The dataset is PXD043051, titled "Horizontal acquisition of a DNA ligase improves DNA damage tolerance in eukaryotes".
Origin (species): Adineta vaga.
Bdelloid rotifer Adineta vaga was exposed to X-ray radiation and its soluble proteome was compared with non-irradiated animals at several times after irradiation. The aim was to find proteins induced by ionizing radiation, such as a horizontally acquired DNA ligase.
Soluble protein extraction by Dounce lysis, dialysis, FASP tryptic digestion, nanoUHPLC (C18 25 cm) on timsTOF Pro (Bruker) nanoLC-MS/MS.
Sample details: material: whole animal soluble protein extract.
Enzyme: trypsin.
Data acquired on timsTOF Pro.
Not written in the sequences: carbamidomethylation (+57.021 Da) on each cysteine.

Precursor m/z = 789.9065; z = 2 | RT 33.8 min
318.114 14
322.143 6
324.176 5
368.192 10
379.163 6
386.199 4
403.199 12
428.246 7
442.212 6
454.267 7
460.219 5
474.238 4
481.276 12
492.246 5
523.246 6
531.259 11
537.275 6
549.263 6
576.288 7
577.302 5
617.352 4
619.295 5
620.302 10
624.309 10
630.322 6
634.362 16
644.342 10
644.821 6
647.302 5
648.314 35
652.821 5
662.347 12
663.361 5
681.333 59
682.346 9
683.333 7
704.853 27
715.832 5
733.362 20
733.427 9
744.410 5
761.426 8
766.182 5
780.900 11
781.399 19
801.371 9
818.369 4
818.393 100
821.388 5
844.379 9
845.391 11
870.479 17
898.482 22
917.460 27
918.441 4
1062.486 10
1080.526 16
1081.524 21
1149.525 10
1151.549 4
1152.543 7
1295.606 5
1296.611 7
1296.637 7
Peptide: LGLGSAYVHGSQYAR [0.99]
Monoisotopic mass: 1577.7950 Da | Error: +2.2 ppm | Explained intensity: 65% | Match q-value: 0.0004 | Source protein: Dolichol-phosphate mannosyltransferase subunit 1 (EDS130_LOCUS7475, A0A813WDM0) | Protein positions: 74-88
Annotated peaks:
- 818.393: y7
- 681.333: y6
- 648.314: y12++
- 704.853: y13++
- 917.460: y8
- 898.482: b9
- 1081.524: y9 isotope
- 733.362: y14++
- 781.399: p-NH3++
- 870.479: a9
- 1080.526: y9
- 662.347: b7
- 481.276: b6-H2O
- 780.900: p-H2O++
- 644.342: b7-H2O
- 624.309: y5
- 801.371: y7-NH3
- 733.427: a8
- 761.426: b8
- 576.288: y10++
- 428.246: b5
- 1296.611: y12 isotope
- 537.275: y4
- 379.163: int(SQY)
- 1295.606: y12
- 1151.549: y10
Probable co-eluting peptide: MEGISFASAGEHDTK, 2+, precursor 790.36. Ions: b3 318.114, y8 844.379, y10 1062.486, y11 1149.525